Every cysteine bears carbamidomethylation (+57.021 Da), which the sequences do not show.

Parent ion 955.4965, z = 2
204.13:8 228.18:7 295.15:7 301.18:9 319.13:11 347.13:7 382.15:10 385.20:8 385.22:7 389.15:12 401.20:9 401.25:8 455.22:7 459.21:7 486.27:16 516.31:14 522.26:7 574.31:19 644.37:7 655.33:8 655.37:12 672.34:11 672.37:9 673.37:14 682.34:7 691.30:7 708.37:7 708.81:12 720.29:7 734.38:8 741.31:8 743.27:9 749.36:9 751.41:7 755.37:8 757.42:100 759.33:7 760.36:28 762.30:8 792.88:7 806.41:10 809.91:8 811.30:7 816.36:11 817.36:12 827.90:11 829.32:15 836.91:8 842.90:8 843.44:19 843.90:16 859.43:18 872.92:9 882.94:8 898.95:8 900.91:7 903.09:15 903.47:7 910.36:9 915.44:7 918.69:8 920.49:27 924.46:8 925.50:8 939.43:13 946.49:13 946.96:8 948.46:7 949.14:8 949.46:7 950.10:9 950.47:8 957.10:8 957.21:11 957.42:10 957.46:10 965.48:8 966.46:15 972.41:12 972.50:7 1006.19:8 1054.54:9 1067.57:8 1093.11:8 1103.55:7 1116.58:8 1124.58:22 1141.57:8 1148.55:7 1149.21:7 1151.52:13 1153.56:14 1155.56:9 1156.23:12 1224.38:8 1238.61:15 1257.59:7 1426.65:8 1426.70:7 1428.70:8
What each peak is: y4 (516.31), y7 (757.42), y8 (920.49), y10 (1124.58), y11 (1238.61), y14(2+) (792.88), y16(2+) (898.95), b4 (486.27), b6 (672.37), b8 (843.44), b10 (1153.56), y3-H2O (385.22), y8-NH3 (903.47), b9-H2O (972.50), parent-H2O(2+) (946.49)
Putative peptide: LLVCSVNGFYPGSIEVR
Reliability: 99%
Molecular formula: C86H136N22O25S | Precursor mass error: +0.9 ppm | Share of listed intensity explained: 26% | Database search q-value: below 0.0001 | Neutral mass: 1908.978 Da | Cleavage: one end was not made by the enzyme

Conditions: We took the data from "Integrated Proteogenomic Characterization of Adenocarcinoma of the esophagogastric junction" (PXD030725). The sample derives from Homo sapiens. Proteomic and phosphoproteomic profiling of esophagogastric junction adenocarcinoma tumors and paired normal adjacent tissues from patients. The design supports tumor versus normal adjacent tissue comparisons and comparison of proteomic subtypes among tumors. Experimental condition: material: esophagogastric junction tissue. The protease used was trypsin. Recorded on autoflex.